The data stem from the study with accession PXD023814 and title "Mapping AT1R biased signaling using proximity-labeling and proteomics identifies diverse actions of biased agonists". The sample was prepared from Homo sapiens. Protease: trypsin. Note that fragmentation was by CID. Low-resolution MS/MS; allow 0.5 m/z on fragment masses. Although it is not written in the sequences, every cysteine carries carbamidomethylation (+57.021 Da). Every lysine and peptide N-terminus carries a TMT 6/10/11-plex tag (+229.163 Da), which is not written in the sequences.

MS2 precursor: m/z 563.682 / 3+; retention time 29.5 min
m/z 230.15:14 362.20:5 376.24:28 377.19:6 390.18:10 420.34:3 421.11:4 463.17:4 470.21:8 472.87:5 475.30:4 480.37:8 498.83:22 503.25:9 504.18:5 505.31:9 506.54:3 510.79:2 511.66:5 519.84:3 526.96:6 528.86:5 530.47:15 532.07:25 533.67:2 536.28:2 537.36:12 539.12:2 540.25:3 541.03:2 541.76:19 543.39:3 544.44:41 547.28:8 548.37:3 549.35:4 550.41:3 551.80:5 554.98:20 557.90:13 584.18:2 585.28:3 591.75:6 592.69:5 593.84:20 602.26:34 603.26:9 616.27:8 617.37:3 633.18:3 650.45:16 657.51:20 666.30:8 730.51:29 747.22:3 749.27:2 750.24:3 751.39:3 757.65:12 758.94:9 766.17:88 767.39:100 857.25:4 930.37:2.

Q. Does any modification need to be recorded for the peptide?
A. No, none.

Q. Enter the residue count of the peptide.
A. It has 8 residues.

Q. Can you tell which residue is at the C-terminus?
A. Lysine, K.

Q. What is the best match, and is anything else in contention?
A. CLLNKPEK, probability 0.99

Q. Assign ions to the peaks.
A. 376.24 is y1; 505.31 is y2; 602.26 is y3; 480.37 is y4^2+; 537.36 is y5^2+; 593.84 is y6^2+; 650.45 is y7^2+; 390.18 is b1; 503.25 is b2; 616.27 is b3; 730.51 is b4; 544.44 is b5^2+; 657.51 is b7^2+; 362.20 is a1; 475.30 is a2; 557.90 is parent-18^3+; 377.19 is y1 M+1; 603.26 is y3 M+1; 617.37 is b3 M+1

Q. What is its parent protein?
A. MICAL-like protein 1 (MICALL1, Q8N3F8), residues 764 to 771.